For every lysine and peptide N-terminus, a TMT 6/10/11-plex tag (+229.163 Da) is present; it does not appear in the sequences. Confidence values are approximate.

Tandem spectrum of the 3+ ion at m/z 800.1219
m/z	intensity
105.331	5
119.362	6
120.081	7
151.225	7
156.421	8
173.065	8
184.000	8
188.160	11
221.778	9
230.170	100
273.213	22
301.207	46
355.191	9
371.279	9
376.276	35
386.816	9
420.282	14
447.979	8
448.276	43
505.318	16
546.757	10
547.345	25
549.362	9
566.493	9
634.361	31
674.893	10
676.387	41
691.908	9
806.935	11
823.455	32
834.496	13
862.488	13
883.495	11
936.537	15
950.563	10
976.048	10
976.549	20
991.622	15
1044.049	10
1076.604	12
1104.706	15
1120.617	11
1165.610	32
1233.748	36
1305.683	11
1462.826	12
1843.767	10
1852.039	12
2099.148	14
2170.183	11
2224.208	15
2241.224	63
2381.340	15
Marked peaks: 376.276 y1 | 505.318 y2 | 634.361 y3 | 991.622 y4 | 1104.706 y5 | 1233.748 y6 | 674.893 y7++ | 1462.826 y8 | 976.048 y12++ | 301.207 b1 | 448.276 b2 | 547.345 b3 | 676.387 b4 | 823.455 b5 | 936.537 b6 | 1165.610 b8 | 273.213 a1 | 420.282 a2 | 120.081 Imm-F | 230.170 whole tag | 976.549 y12++ isotope
Best hit: AFVEFLNDEIKEEK (very strong)
Elemental formula: C102[13C]12H179N20[15N]3O32 | Mass error: +1.6 ppm | Matched intensity: 60% | Observed mass: 2397.344 Da | Order not shown by the fragments: none

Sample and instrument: Organism of origin: Canis lupus familiaris. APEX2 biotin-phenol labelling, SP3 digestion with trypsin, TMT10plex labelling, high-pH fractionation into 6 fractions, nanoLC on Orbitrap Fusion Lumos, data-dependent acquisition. Experimental condition: strain: MDCK-II. The protease here was trypsin. Spectra were acquired on Orbitrap Fusion Lumos.